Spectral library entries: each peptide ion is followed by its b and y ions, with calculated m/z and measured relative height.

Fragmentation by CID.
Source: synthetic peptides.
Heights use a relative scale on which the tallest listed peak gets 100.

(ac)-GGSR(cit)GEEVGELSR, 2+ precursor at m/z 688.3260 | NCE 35
244.093 8 b3
262.151 20 y2
294.125 8 b6++
330.687 2 y6++
358.646 6 b7++
375.235 40 y3
395.209 1 y7++
401.178 17 b4
408.180 2 b8++
458.199 6 b5
459.730 4 y8++
488.241 5 y9++
501.212 1 b10++
504.278 18 y4
557.754 10 b11++
561.299 100 y5
566.783 12 y10++
587.242 37 b6
601.270 7 b12++
610.299 6 y11++
638.810 22 y12++
660.367 44 y6
716.285 21 b7
789.410 25 y7
815.353 62 b8
872.374 22 b9
918.453 8 y8
975.474 52 y9
1001.417 32 b10
1114.501 25 b11
1132.559 3 y10
1201.533 29 b12
1219.591 5 y11

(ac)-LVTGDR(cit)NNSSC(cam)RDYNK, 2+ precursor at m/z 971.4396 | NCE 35
356.218 2 b3
424.219 31 y3
515.225 11 y8++
528.266 7 b5
539.246 11 y4
629.267 18 y10++
707.810 100 y11++
759.834 3 b13++
765.323 4 y12++
793.834 11 y13++
844.358 59 y14++
855.378 12 y6
893.892 17 y15++
898.387 3 b15++
942.410 54 y7
1029.442 7 y8
1087.501 7 b10
1143.485 8 y9
1257.528 80 y10
1403.633 2 b12
1518.660 28 b13
1586.661 3 y13
1681.724 14 b14
1687.709 3 y14
1795.766 11 b15

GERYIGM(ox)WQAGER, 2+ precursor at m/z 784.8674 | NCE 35
304.162 1 y2
343.172 13 b3
361.183 3 y3
432.220 12 y4
475.711 1 y8++
505.232 6 b8++
506.236 8 b4
532.253 7 y9++
560.279 13 y5
569.261 5 b9++
604.779 4 b10++
619.320 14 b5
633.290 16 b11++
676.341 9 b6
691.835 100 y11++
746.358 23 y6
756.357 24 y12++
823.377 6 b7
893.393 4 y7
950.415 28 y8
1009.456 4 b8
1063.499 18 y9
1137.515 15 b9
1208.552 11 b10
1226.562 20 y10
1265.573 5 b11
1394.616 38 b12